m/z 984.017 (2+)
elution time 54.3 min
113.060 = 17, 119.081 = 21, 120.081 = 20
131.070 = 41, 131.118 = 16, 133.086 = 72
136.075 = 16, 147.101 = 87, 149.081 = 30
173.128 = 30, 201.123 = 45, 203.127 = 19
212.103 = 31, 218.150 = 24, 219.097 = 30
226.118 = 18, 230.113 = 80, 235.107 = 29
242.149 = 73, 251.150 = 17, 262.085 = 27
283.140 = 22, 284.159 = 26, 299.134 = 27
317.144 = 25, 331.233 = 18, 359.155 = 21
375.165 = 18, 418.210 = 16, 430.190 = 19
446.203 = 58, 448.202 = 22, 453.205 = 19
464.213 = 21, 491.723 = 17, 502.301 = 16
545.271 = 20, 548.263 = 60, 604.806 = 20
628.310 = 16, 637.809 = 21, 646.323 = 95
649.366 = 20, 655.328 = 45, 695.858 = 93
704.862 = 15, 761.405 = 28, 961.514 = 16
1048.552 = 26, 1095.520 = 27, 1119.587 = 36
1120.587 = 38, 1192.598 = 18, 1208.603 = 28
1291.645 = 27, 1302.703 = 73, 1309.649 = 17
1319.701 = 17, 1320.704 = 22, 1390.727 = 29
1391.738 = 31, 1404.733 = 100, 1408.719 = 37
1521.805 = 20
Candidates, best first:
1) TQSFVPSELSEIFGGQLK, 90%
Modified residues: none; Formula: C89H139N21O29; Observed mass: 1966.019 Da; Stretches of unproven order: T1-Q2, P6-I12, G14-K18
Explained peaks:
m/z 1404.733: y13
m/z 230.113: b2
m/z 446.203: b4-H2O
m/z 212.103: b2-H2O
m/z 299.134: b3-H2O
m/z 284.159: int VPS
m/z 317.144: b3
m/z 464.213: b4
m/z 120.081: imm F
m/z 649.366: y6
m/z 545.271: b5-H2O
m/z 502.301: y5

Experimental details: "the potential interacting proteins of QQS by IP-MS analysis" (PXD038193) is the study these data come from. The sample was prepared from Arabidopsis thaliana. Experimental condition: material: anthers; time: flower stage 12-15; genotype: wild type; extract: anti-FLAG immunoprecipitation. Protease used: trypsin. Spectra from LTQ, fragmentation method HCD.